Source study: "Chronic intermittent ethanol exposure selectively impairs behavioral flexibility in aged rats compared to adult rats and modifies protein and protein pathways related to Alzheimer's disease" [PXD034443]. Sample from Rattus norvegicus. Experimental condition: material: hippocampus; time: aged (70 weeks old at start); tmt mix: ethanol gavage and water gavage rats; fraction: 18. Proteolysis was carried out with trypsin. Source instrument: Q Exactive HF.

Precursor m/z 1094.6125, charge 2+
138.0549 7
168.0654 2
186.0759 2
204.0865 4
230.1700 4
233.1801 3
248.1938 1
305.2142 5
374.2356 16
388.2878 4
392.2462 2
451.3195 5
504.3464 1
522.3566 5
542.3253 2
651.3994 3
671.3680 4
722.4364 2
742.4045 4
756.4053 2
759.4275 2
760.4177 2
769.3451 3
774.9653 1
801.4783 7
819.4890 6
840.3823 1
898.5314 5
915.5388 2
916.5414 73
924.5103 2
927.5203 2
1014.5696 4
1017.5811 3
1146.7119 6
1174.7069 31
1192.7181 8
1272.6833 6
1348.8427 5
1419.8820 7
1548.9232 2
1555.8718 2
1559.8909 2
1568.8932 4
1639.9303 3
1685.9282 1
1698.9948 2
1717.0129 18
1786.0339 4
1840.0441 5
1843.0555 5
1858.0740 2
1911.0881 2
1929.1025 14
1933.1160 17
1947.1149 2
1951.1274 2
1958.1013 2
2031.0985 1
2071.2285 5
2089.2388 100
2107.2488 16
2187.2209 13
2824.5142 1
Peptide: (+304.21)-S(+79.97)PAEAK(+304.21)PPAEAK(+304.21) [very high, 98%]
Calculated mass: 2187.2122 Da
Mass error: -0.8 ppm
Bond coverage: 10 of 11
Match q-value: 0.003
Protein: Neurofilament heavy polypeptide (Nefh, P16884)
Peak annotations: 305.21 is cleaved tag | 451.32 is y1 | 504.35 is y2-H2O | 522.36 is y2 | 542.33 is b3-H3PO4 | 651.40 is y3 | 671.37 is b4-H3PO4 | 722.44 is y4 | 742.40 is b5-H3PO4 | 760.42 is b9-H2O 2+ | 769.35 is b4 | 774.97 is y9 2+ | 801.48 is y5-H2O | 819.49 is y5 | 840.38 is b5 | 898.53 is y6-H2O | 916.54 is y6 | 1174.71 is b6-H3PO4 | 1272.68 is b6 | 1348.84 is y7 | 1419.88 is y8 | 1548.92 is y9 | 1568.89 is b10-H3PO4 | 1639.93 is b11-H3PO4 | 1698.99 is y11-H2O | 1717.01 is y11